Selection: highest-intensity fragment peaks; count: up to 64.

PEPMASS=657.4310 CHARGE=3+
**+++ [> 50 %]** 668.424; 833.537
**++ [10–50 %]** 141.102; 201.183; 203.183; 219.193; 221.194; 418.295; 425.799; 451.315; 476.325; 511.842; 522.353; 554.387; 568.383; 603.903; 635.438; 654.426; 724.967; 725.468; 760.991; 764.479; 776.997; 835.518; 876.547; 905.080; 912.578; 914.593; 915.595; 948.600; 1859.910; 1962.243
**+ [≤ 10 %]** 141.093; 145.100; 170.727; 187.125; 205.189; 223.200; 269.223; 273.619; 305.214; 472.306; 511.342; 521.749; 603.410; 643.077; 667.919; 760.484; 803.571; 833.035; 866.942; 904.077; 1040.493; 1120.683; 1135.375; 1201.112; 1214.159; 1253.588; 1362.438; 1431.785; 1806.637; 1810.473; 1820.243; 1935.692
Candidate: (itraq8)-LK(itraq8)TALAEIAK(itraq8)
Match confidence: 0.99
Competing matches: -
Elemental formula: C69[13C]21H160N21[15N]3O23
Error: +0.4 ppm
Backbone bonds with an ion: 9 of 9
Peak identities: {"451.32": "y1", "522.35": "y2", "635.44": "y3", "764.48": "y4", "835.52": "y5", "948.60": "y6", "1120.68": "y8", "777.00": "y9^2+", "418.30": "b1", "425.80": "b2^2+", "476.33": "b3^2+", "511.84": "b4^2+", "568.38": "b5^2+", "603.90": "b6^2+", "668.42": "b7^2+", "724.97": "b8^2+", "760.48": "b9^2+", "305.21": "cleaved tag", "725.47": "b8^2+ M+1", "760.99": "b9^2+ M+1"}

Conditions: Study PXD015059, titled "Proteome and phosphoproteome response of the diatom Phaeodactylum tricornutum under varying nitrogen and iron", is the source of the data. Sample: Phaeodactylum tricornutum. Sample details: material: cells; fraction: fraction 2. Mass spectrometer used: LTQ Orbitrap Velos.